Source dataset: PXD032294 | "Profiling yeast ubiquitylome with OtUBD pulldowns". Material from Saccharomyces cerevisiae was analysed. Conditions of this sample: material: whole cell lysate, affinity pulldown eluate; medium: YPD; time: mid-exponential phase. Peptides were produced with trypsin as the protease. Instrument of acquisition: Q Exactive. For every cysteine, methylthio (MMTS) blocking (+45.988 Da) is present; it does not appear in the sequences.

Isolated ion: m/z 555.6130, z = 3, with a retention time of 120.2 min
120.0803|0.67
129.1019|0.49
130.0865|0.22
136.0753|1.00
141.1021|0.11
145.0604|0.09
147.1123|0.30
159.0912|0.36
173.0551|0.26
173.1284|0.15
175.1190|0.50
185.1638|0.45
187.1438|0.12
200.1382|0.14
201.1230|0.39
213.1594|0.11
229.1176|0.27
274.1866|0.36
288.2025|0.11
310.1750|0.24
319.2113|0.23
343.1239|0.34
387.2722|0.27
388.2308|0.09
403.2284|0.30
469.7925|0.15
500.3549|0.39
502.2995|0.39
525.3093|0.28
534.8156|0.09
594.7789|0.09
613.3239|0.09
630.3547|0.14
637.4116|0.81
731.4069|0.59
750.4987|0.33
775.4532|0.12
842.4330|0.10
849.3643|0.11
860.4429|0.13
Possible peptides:
1) VELWNYETQVEVR, probability 50%
2) VEIWNYETQVEVR, probability 50%
These differ only by I and L, which have the same mass.
Fragment annotation (best match): 136.0753 -> imm Y, 159.0912 -> imm W, 175.1190 -> y1+, 201.1230 -> a2+, 229.1176 -> b2+, 274.1866 -> y2+, 403.2284 -> y3+, 502.2995 -> y4+, 613.3239 -> y5-NH3+, 630.3547 -> y5+, 731.4069 -> y6+, 842.4330 -> y7-H2O+, 860.4429 -> y7+